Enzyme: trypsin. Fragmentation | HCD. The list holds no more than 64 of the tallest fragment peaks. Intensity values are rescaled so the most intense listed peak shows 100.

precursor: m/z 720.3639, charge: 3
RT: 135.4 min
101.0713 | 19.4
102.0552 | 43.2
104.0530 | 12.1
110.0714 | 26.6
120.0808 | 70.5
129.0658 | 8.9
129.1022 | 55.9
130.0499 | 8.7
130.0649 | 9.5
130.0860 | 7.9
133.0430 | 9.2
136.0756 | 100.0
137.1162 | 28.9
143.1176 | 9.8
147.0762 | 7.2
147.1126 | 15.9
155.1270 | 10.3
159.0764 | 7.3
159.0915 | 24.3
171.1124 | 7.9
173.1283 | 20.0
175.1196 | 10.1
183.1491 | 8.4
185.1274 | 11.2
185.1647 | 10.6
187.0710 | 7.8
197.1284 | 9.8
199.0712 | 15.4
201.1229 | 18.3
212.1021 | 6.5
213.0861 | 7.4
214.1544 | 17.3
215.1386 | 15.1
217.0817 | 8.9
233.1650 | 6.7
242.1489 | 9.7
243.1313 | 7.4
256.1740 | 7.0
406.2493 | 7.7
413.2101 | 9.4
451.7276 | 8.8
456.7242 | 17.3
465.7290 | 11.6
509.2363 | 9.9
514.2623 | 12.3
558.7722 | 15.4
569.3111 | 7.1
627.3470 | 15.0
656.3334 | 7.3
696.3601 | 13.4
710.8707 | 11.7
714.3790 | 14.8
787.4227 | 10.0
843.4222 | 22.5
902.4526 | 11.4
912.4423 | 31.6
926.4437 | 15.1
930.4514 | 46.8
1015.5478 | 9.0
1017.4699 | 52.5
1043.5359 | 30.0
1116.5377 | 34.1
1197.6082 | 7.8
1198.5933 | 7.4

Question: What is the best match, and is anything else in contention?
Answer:
- RLEDLSESIVN[+0.9840]DFAYMKK [0.99]

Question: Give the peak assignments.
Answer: 147.1126 y1, 406.2493 y3, 569.3111 y4, 787.4227 y6, 902.4526 y7, 451.7276 y7(2+), 1017.4699 y8, 509.2363 y8(2+), 1116.5377 y9, 558.7722 y9(2+), 514.2623 b4, 627.3470 b5, 714.3790 b6, 843.4222 b7, 930.4514 b8, 465.7290 b8(2+), 1043.5359 b9, 129.1022 y1-18, 130.0860 y1-17, 696.3601 b6-18, 413.2101 b7-18(2+), 912.4423 b8-18, 456.7242 b8-18(2+), 1015.5478 a9, 173.1283 internal LS-28, 199.0712 internal SE-18, 201.1229 internal LS, 215.1386 internal LE-28, 217.0817 internal SE, 243.1313 internal LE, 102.0552 Imm-E, 104.0530 Imm-M, 120.0808 Imm-F, 136.0756 Imm-Y

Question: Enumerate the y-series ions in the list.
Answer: y1, y3, y4, y6, y7, y8 and y9.

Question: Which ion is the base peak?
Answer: Peak m/z 136.0756 -> Imm-Y: the immonium ion of tyrosine.